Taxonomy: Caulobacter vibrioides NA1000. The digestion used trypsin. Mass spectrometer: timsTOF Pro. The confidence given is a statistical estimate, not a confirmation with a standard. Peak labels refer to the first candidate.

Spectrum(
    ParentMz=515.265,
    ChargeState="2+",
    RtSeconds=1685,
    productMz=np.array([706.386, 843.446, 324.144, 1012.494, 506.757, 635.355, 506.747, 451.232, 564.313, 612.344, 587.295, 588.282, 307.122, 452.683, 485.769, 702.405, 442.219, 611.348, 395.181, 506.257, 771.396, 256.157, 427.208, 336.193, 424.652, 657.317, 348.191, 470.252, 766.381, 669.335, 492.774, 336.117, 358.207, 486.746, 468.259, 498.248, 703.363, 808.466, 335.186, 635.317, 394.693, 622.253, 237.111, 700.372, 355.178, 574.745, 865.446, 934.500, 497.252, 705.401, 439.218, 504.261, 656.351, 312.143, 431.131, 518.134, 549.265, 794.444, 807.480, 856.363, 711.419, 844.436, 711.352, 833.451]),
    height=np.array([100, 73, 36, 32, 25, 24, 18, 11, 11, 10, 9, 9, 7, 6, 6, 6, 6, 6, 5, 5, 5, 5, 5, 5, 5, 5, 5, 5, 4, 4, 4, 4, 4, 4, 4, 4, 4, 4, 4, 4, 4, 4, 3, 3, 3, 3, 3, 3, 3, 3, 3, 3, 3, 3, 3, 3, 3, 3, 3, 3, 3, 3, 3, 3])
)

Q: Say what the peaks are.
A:
451.232 → y3
564.313 → y4
635.355 → y5
706.386 → y6
843.446 → y7
324.144 → b2
395.181 → b3
506.257 → prec-H2O²⁺
506.757 → prec-NH3²⁺

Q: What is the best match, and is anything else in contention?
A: WHAAIFER 98%

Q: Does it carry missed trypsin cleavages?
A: It has none.

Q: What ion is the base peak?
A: That peak, m/z 706.386, is y6: the last 6 residues (AAIFER), charge 1+.